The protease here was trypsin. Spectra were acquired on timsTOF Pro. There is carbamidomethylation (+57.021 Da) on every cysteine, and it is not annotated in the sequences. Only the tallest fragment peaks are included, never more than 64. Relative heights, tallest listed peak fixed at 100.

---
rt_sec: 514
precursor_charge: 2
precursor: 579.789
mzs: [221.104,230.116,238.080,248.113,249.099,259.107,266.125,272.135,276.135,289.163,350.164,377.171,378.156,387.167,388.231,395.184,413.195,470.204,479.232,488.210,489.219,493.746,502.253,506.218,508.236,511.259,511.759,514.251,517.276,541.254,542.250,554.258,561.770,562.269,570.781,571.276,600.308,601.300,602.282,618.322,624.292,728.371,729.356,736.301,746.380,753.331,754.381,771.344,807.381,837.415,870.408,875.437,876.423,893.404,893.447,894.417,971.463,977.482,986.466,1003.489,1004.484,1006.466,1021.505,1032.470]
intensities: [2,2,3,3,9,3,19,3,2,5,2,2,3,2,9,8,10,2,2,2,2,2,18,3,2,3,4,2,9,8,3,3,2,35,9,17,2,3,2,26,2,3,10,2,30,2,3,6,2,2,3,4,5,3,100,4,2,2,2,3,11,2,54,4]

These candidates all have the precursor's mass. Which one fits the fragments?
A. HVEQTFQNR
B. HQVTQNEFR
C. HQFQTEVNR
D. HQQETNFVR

C, which is HQFQTEVNR. Matched ions (b and y): 4 for A, 4 for B, 13 for C and 4 for D.

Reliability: very high, 99%
Fragment assignments: y2 at 289.163, y3 at 388.231, y4 at 517.276, y5 at 618.322, y6 at 746.380, y7 at 893.447, y8 at 1021.505, y8^2+ at 511.259, b2 at 266.125, b3 at 413.195, b4 at 541.254, b6 at 771.344, b7 at 870.408, y2-17 at 272.135, y5-18 at 600.308, y5-17 at 601.300, y6-18 at 728.371, y6-17 at 729.356, y7-18 at 875.437, y7-17 at 876.423, y8-18 at 1003.489, y8-17 at 1004.484, y8-18^2+ at 502.253, b2-18 at 248.113, b2-17 at 249.099, b3-18 at 395.184, b5-18 at 624.292, b6-18 at 753.331, b6-18^2+ at 377.171, precursor-18^2+ at 570.781, precursor-17^2+ at 571.276, int QT at 230.116, int QF at 276.135